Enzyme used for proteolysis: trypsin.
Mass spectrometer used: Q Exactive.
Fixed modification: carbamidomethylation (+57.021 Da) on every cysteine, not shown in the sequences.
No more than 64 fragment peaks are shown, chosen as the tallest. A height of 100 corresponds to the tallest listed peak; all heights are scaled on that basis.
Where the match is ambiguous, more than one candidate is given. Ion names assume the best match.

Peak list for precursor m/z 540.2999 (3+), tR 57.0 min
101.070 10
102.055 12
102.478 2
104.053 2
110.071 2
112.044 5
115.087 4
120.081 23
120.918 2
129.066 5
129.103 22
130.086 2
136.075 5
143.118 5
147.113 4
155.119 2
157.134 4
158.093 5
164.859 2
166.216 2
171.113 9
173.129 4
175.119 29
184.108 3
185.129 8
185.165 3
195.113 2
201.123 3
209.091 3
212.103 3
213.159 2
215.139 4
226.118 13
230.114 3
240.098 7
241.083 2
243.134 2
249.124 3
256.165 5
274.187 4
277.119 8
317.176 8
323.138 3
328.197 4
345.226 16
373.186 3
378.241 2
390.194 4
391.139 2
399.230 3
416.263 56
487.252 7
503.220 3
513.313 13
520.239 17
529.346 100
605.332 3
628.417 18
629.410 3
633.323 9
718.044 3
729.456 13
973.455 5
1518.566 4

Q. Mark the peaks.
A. 175.12 -> y1, 274.19 -> y2, 345.23 -> y3, 416.26 -> y4, 529.35 -> y5, 628.42 -> y6, 729.46 -> y7, 520.24 -> b4, 633.32 -> b5, 158.09 -> y1-NH3, 328.20 -> y3-NH3, 399.23 -> y4-NH3, 226.12 -> b2-H2O, 373.19 -> b3-H2O, 503.22 -> b4-NH3, 973.46 -> b8-H2O, 605.33 -> a5, 143.12 -> internal-AV-CO, 157.13 -> internal-LA-CO, 171.11 -> internal-AV, 173.13 -> internal-TV-CO, 185.13 -> internal-LA, 185.17 -> internal-VL-CO, 201.12 -> internal-TV, 212.10 -> internal-QT-H2O, 213.16 -> internal-VL, 215.14 -> internal-EI-CO, 230.11 -> internal-QT, 243.13 -> internal-EI, 249.12 -> internal-FE-CO, 256.17 -> internal-LAA, 277.12 -> internal-FE, 101.07 -> Imm-Q, 102.06 -> Imm-E, 120.08 -> Imm-F

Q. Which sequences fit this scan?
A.
1. DKFEIEQTVLAAVR: 99%